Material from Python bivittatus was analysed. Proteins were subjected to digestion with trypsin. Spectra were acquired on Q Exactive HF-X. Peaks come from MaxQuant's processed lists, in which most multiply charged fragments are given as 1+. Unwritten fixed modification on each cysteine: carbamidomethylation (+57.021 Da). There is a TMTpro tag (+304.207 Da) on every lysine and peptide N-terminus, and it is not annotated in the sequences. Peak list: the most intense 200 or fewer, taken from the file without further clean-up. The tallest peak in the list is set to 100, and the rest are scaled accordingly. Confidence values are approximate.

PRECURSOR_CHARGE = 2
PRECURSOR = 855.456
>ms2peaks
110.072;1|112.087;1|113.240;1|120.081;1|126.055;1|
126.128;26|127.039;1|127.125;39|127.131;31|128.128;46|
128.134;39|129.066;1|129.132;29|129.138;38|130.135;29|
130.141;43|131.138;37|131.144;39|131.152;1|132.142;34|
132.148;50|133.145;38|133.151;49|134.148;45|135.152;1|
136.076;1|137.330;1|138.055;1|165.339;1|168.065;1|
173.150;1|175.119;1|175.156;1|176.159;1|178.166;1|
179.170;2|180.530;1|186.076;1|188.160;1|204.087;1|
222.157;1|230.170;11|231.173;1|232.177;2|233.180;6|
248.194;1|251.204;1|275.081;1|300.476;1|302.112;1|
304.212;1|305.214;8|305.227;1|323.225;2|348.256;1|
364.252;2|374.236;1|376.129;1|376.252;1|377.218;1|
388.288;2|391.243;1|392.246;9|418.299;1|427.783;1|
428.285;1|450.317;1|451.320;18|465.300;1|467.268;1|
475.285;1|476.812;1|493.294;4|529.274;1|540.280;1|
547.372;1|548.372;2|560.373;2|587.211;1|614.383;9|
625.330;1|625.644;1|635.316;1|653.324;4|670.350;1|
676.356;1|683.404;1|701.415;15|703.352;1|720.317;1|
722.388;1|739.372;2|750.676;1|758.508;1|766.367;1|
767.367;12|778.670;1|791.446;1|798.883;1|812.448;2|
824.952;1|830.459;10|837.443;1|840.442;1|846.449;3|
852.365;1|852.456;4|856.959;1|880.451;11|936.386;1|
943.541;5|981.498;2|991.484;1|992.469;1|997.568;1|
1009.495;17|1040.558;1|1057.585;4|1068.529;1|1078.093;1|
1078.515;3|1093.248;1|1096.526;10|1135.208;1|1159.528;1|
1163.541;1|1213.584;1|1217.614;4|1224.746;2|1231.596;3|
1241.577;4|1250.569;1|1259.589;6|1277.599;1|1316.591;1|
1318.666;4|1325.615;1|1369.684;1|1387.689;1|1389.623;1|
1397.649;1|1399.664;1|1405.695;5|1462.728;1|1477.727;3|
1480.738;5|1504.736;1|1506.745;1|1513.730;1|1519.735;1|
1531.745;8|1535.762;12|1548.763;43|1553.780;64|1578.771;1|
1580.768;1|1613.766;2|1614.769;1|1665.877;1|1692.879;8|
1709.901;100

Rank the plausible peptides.
STCNLESYK
Match confidence: very strong, 99%
Competing matches: none close

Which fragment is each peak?
451.320 y1 | 614.383 y2 | 701.415 y3 | 830.459 y4 | 943.541 y5 | 1057.585 y6 | 1217.614 y7 | 1318.666 y8 | 392.246 b1 | 493.294 b2 | 653.324 b3 | 767.367 b4 | 880.451 b5 | 1009.495 b6 | 1096.526 b7 | 1259.589 b8 | 683.404 y3-H2O | 812.448 y4-H2O | 1040.558 y6-NH3 | 475.285 b2-H2O | 635.316 b3-H2O | 991.484 b6-H2O | 992.469 b6-NH3 | 1078.515 b7-H2O | 1241.577 b8-H2O | 364.252 a1 | 465.300 a2 | 625.330 a3 | 739.372 a4 | 852.456 a5 | 981.498 a6 | 1068.529 a7 | 1231.596 a8 | 846.449 prec-H2O(2+) | 1709.901 prec | 376.129 int TCN | 136.076 immonium Y | 305.214 whole tag | 126.128 reporter ion | 127.125 reporter ion | 127.131 reporter ion | 128.128 reporter ion | 128.134 reporter ion | 129.132 reporter ion | 129.138 reporter ion | 130.135 reporter ion | 130.141 reporter ion | 131.138 reporter ion | 131.144 reporter ion | 132.142 reporter ion | 132.148 reporter ion | 133.145 reporter ion | 133.151 reporter ion | 134.148 reporter ion | 135.152 reporter ion

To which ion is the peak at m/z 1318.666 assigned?
m/z: 1318.666 | Ion: y8 | Description: the last 8 residues (TCNLESYK), charge 1+

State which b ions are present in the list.
b1, b2, b3, b4, b5, b6, b7 and b8.

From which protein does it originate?
WD repeat-containing protein 76 (WDR76, A0A9F5IVH8), residues 100 to 108.